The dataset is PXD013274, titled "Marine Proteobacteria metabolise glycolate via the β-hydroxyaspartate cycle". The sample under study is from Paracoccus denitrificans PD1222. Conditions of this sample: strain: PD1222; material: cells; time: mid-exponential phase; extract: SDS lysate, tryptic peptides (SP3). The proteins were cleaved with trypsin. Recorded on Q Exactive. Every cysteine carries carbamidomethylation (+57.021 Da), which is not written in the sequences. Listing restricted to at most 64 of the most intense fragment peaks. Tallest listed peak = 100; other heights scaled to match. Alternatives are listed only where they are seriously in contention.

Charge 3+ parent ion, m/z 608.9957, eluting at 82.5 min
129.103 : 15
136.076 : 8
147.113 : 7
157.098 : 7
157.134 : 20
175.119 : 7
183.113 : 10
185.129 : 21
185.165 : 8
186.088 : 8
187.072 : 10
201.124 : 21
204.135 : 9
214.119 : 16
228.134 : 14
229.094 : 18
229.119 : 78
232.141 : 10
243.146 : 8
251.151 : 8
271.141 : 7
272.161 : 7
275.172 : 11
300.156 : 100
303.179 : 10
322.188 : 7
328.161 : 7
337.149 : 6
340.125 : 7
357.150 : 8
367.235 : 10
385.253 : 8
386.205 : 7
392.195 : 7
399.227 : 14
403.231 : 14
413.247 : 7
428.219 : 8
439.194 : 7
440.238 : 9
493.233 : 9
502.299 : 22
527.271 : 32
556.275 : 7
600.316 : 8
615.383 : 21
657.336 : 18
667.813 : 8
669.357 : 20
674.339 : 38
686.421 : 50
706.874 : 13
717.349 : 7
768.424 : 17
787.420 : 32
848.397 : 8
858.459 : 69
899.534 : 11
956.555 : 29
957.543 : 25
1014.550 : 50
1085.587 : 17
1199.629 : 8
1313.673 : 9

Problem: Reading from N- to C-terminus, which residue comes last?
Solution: That is arginine (R).

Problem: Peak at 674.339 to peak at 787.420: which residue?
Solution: A residue mass of 113.084, that of leucine or isoleucine (L/I), matches the observed gap of 113.081.

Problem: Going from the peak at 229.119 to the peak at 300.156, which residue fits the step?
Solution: Delta = 71.037; match: alanine (A) (residue mass 71.037).

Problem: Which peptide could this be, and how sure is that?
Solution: IDALVNNAGVALFSHAGR
Probability: 0.99

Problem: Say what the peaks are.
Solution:
mz,ion
175.12,y1+
232.14,y2+
303.18,y3+
440.24,y4+
527.27,y5+
674.34,y6+
787.42,y7+
858.46,y8+
1014.55,y10+
1085.59,y11+
1199.63,y12+
600.32,y12++
1313.67,y13+
657.34,y13++
706.87,y14++
229.12,b2+
300.16,b3+
201.12,a2+
272.16,a3+
129.10,internal GV-CO
157.10,internal GV
157.13,internal AL-CO
185.13,internal AL
186.09,internal NA
187.07,internal DA
214.12,internal VN
228.13,internal AGV
229.09,internal NN
328.16,internal VNN
357.15,internal NNAG
399.23,internal DALV

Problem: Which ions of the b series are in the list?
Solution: b2 and b3.